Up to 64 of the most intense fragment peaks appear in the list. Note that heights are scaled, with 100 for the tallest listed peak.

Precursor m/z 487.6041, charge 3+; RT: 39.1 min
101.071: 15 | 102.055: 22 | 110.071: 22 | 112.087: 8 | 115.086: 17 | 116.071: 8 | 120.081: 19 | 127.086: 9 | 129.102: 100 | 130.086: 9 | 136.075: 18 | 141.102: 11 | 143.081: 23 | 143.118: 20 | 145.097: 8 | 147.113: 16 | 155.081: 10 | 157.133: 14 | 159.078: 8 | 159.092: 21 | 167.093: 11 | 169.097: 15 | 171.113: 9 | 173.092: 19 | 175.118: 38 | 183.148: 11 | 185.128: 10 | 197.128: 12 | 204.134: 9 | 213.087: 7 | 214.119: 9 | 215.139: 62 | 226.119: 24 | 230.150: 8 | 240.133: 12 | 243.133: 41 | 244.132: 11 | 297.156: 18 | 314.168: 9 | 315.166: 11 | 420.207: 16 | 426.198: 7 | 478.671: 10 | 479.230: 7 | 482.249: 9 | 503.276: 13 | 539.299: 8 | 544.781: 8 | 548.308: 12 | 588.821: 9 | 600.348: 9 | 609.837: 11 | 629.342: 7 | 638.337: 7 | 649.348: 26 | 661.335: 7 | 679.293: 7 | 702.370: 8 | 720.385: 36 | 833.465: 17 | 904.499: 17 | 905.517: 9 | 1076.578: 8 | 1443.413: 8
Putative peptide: LEAAATALATKSE[Carbamidomethyl]K (confidence 75%)
Observed mass: 1459.790 Da
Peak identities:
147.113,y1
167.093,y2^2+
420.207,y3
548.308,y4
649.348,y5
720.385,y6
833.465,y7
904.499,y8
503.276,y9^2+
1076.578,y10
609.837,y12^2+
243.133,b2
314.168,b3
129.102,y1-H2O
130.086,y1-NH3
315.166,y2-H2O
702.370,y6-H2O
215.139,a2
214.119,internal AAA
102.055,E immonium

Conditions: The sample was obtained from Mus musculus. The digest was prepared with trypsin. Which instrument and fragmentation? Q Exactive Plus and HCD.